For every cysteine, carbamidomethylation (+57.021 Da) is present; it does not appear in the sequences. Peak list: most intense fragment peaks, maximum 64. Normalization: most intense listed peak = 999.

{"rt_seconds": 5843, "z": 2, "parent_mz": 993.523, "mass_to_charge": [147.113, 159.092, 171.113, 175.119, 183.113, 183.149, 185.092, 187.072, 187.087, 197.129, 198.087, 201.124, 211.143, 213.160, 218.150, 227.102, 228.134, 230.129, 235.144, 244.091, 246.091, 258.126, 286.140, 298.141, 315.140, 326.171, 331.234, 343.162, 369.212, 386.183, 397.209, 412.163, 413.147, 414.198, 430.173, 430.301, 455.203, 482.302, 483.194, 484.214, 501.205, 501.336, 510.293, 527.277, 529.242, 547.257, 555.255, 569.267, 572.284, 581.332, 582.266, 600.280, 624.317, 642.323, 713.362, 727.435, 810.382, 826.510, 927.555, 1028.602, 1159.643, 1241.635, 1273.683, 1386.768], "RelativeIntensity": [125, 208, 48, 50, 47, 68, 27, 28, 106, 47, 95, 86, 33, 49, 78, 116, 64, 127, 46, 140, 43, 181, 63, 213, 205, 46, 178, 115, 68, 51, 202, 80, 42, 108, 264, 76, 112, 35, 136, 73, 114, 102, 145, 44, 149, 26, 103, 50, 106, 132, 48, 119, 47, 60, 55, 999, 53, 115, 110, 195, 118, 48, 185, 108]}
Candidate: AWGADVINMTTVPEAVLAK - confident, 99%
Formula: C89H144N22O27S; Calculated monoisotopic mass: 1985.0292 Da; Intensity explained: 79%; Cleavages seen: 16 of 18; Measured neutral mass: 1985.031 Da; Order not shown by the fragments: A1-W2, P13-E14
Peak identities: 147.113 -> y1; 159.092 -> imm. W; 171.113 -> internal AV; 187.072 -> internal AD; 197.129 -> internal VP; 201.124 -> y2-17; 213.160 -> internal VI; 218.150 -> y2; 227.102 -> internal PE; 228.134 -> internal IN; 230.129 -> a2; 244.091 -> internal GAD; 246.091 -> internal NM; 258.126 -> b2; 286.140 -> internal ADV; 298.141 -> internal PEA; 315.140 -> b3; 326.171 -> internal VPE; 331.234 -> y3; 343.162 -> internal GADV; 386.183 -> b4; 397.209 -> internal VPEA; 430.173 -> internal WGAD; 430.301 -> y4; 483.194 -> b5-18; 501.205 -> b5; 501.336 -> y5; 510.293 -> internal PEAVL; 572.284 -> a6; 581.332 -> internal PEAVLA; 582.266 -> b6-18; 600.280 -> b6; 713.362 -> b7; 727.435 -> y7; 810.382 -> b8-17; 826.510 -> y8; 927.555 -> y9; 1028.602 -> y10; 1159.643 -> y11; 1273.683 -> y12; 1386.768 -> y13

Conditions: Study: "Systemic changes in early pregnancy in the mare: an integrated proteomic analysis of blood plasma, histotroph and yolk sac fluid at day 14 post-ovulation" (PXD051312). The sample was prepared from Equus caballus. Peptides were produced with trypsin as the protease. The method of fragmentation was HCD.